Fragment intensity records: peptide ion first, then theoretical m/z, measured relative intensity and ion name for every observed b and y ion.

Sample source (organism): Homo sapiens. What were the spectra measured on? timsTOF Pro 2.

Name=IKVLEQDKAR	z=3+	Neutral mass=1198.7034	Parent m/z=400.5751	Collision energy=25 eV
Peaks
958.532	144 "y8"
859.463	821 "y7"
746.379	1000 "y6"
617.337	997 "y5"
583.381	67 "b5"
543.817	355 "y9 2+"
489.278	358 "y4"
479.769	259 "y8 2+"
430.235	230 "y7 2+"
374.251	534 "y3"
373.693	96 "y6 2+"
242.186	386 "b2"

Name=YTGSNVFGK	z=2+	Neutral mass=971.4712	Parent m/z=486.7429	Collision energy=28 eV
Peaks
809.415	612 "y8"
708.367	1000 "y7"
651.346	141 "y6"
622.283	129 "b6"
564.314	149 "y5"
523.215	24 "b5"
450.271	123 "y4"
351.203	930 "y3"
265.118	103 "b2"
204.134	151 "y2"

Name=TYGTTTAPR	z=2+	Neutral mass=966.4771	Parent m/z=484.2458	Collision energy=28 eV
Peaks
866.437	156 "y8"
703.373	1000 "y7"
646.352	224 "y6"
545.304	278 "y5"
444.257	220 "y4"
343.209	104 "y3"
322.140	111 "b3"
272.172	115 "y2"
265.118	92 "b2"

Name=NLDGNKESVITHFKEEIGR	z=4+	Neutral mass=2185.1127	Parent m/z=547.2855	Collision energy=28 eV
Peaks
1015.532	423 "y8"
878.473	985 "y7"
836.954	489 "y14 2+"
772.907	701 "y13 2+"
731.405	175 "y6"
708.386	963 "y12 2+"
664.870	503 "y11 2+"
615.336	1000 "y10 2+"
603.310	547 "y5"
558.793	307 "y9 2+"
508.270	664 "y8 2+"
474.267	343 "y4"
400.183	606 "b4"
386.185	73 "b7 2+"
345.224	95 "y3"